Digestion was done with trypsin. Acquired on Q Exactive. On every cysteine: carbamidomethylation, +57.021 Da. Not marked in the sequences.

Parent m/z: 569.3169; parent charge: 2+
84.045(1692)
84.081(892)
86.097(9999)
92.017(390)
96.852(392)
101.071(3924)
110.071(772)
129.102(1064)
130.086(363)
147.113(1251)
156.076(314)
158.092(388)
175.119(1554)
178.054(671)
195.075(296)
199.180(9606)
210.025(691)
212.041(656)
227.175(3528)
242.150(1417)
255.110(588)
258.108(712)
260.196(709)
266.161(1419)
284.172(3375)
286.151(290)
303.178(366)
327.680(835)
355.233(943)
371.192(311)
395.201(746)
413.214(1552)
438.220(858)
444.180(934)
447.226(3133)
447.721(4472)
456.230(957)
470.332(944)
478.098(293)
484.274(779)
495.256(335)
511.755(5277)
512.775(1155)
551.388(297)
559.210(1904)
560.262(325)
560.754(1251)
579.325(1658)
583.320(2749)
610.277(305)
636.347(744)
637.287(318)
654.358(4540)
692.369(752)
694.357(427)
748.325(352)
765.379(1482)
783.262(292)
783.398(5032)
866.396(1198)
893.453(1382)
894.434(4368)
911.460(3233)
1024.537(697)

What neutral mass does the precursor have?
M = (m/z − 1.00728) × 2 = 1136.619 Da.

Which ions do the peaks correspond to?
147.113 [y1+ +K], 284.172 [y2+ +H], 413.214 [y3+ +E], 583.320 [y5+ +GI], 654.358 [y6+ +A], 327.680 [y6++], 783.398 [y7+ +E], 911.460 [y8+ +Q], 456.230 [y8++], 1024.537 [y9+ +L], 512.775 [y9++], 227.175 [b2+ +LL], 355.233 [b3+ +Q], 484.274 [b4+ +E], 129.102 [y1-H2O+], 130.086 [y1-NH3+], 266.161 [y2-H2O+], 395.201 [y3-H2O+], 636.347 [y6-H2O+], 765.379 [y7-H2O+], 893.453 [y8-H2O+], 894.434 [y8-NH3+], 447.226 [y8-H2O++], 447.721 [y8-NH3++], 199.180 [a2+], 242.150 [int. LQ], 258.108 [int. QE], 371.192 [int. LQE], 84.045 [immonium E-H2O], 84.081 [immonium K-NH3], 86.097 [immonium L/I], 101.071 [immonium Q], 110.071 [immonium H]

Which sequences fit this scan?
LLQEAGIEHK (near certain)
Apparently also in the isolation window: DRGDDYLGAR/2 at m/z 569.27, with 175.119 [y1+], 303.178 [y3+], 444.180 [b4+], 559.210 [b5+], 579.325 [y5+], 866.396 [y8+]